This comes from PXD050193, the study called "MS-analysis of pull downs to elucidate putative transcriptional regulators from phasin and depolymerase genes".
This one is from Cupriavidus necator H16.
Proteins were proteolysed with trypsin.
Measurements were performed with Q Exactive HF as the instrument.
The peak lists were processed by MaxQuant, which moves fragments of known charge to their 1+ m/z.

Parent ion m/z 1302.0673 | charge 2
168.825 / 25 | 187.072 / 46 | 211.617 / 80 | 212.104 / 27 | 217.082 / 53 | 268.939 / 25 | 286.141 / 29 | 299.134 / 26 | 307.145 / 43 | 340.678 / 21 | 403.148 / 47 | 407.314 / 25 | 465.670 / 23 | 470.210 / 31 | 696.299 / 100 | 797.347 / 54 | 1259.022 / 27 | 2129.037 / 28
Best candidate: TDGEVADPNSEIAFTMQTPEYC(cam)K
Certainty: fairly high
Other possibilities: nothing close
Calculated mass: 2602.1203 Da; Precursor error: -0.1 ppm; Explained intensity: 64%; Bonds covered: 6 of 22; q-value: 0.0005; Source protein: Ubiquinol-cytochrome c reductase iron-sulfur subunit (qcrA, Q0K6A5); Protein positions: 91-113; Species: Cupriavidus necator; Observed mass: 2602.120 Da; Residues whose order the peaks leave open: T1-D2, G3-E4, V5-Q17, P19-E20, C22-K23
Annotated peaks:
GE internal	187.072
PN internal	212.104
b2	217.082
GEV internal	286.141
PNS internal	299.134
y2	307.145
b4	403.148
y3	470.210
y5	696.299
y6	797.347